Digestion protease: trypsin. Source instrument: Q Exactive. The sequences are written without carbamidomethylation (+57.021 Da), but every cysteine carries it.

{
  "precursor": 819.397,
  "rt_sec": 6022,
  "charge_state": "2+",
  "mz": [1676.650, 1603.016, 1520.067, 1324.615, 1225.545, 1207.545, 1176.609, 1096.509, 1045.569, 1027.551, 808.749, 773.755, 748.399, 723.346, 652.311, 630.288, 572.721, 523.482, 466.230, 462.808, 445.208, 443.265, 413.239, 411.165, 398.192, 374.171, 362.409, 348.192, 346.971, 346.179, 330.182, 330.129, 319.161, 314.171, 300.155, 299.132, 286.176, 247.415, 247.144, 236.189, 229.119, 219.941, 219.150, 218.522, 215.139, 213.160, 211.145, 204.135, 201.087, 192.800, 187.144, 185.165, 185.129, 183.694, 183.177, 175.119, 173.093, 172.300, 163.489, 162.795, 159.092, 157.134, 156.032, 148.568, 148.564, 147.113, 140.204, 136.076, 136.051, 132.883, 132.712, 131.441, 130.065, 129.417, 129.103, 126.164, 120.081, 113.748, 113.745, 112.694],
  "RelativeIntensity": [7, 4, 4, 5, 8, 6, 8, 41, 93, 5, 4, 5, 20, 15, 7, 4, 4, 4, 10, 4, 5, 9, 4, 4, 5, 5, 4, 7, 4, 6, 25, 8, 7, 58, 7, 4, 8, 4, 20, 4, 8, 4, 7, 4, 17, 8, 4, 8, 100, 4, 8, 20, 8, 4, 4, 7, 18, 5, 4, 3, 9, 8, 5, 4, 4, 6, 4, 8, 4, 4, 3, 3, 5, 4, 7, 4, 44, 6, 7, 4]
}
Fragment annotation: 147.113 (y1), 204.135 (y2), 319.161 (y3), 466.230 (y4), 652.311 (y5), 723.346 (y6), 1096.509 (y9), 1225.545 (y10), 1324.615 (y11), 201.087 (b2), 314.171 (b3), 413.239 (b4), 129.103 (y1-18), 1207.545 (y10-18), 173.093 (a2), 286.176 (a3), 185.165 (int(IV-28)), 213.160 (int(IV)), 229.119 (int(VE)), 374.171 (int(EPF)), 445.208 (int(PFEA)), 120.081 (F immonium), 159.092 (W immonium)
Proposed peptide: AEIVEPFEAWFDGK (firm, 99%)
Formula: C78H108N16O23 | Monoisotopic mass: 1636.7773 Da | Matched intensity: 48% | Bonds covered: 10 of 13 | Measured neutral mass: 1636.779 Da